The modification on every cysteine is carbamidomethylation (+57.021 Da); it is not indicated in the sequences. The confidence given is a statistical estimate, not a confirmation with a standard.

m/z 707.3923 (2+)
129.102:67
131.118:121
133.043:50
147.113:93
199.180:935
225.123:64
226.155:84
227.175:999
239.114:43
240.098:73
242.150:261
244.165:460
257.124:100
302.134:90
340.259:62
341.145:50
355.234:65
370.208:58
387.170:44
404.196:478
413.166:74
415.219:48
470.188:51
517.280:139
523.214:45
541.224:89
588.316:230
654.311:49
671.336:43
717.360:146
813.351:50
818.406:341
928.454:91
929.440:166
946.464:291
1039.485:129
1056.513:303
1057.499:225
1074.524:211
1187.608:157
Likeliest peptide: ILIQQTEALCPK
Estimated probability: 99%
Chemical formula: C62H108N16O19S | Monoisotopic mass: 1412.7697 Da | Bonds covered: 10 of 11 | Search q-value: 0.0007 | From protein: 26S proteasome non-ATPase regulatory subunit 1 (LOC118267453, A0A2H1W0Q6) | Observed mass: 1412.770 Da | Residues the ladder does not order: none
Ion assignments: y1-18 = 129.102, immonium C(cam) = 133.043, y1 = 147.113, a2 = 199.180, y2-18 = 226.155, b2 = 227.175, int IQ = 242.150, y2 = 244.165, int QQ = 257.124, int TEA = 302.134, b3 = 340.259, int LIQ = 355.234, int IQQ = 370.208, y3-17 = 387.170, y3 = 404.196, int TEAL = 415.219, y4 = 517.280, y5 = 588.316, y6 = 717.360, y7 = 818.406, y8-18 = 928.454, y8-17 = 929.440, y8 = 946.464, y9-18 = 1056.513, y9-17 = 1057.499, y9 = 1074.524, y10 = 1187.608

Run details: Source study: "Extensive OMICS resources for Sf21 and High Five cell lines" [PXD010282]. Organisms in this study: Spodoptera frugiperda and Trichoplusia ni. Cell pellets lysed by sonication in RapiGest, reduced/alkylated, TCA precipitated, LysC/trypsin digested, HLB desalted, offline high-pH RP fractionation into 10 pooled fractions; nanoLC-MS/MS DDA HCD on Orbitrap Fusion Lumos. Experimental condition: strain: Sf21; material: cells; extract: tryptic peptides, high pH reversed-phase prefractionated; method: MaxQuant Andromeda peak list, HCD FTMS. Digestion protease: trypsin. Charge deconvolution was applied to those fragments whose charge was readable.